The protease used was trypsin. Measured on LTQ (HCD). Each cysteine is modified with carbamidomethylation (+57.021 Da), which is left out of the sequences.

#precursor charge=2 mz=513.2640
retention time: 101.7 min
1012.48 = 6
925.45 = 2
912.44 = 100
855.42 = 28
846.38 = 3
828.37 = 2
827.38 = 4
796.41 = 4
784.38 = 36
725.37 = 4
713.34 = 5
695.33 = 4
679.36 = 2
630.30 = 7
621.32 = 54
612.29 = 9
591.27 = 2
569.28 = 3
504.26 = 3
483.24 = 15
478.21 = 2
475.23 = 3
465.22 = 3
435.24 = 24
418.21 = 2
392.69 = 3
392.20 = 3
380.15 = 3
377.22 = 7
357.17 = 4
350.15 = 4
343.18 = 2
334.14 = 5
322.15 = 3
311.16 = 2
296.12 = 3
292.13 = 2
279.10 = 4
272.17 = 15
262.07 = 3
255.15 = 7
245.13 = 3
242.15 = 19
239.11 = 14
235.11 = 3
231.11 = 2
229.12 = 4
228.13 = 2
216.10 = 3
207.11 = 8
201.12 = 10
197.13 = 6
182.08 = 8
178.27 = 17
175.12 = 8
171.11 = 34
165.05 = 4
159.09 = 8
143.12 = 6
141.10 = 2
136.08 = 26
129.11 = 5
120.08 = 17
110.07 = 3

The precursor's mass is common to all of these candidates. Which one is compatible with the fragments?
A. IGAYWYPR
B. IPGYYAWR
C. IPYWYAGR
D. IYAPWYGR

A: IGAYWYPR. Matched b and y ions stand at 11 for A, 2 for B, 2 for C and 2 for D.

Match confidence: firm
Identified fragments: y1 175.12, y2 272.17, y3 435.24, y4 621.32, y4++ 311.16, y5 784.38, y5++ 392.69, y6 855.42, y7 912.44, b2 171.11, b3 242.15, y2-NH3 255.15, y3-NH3 418.21, a2 143.12, precursor-H2O++ 504.26, int. AY-CO 207.11, int. AY 235.11, int. GAY 292.13, int. YW-CO 322.15, int. YW 350.15, int. GAYW 478.21, imm Y 136.08, imm W 159.09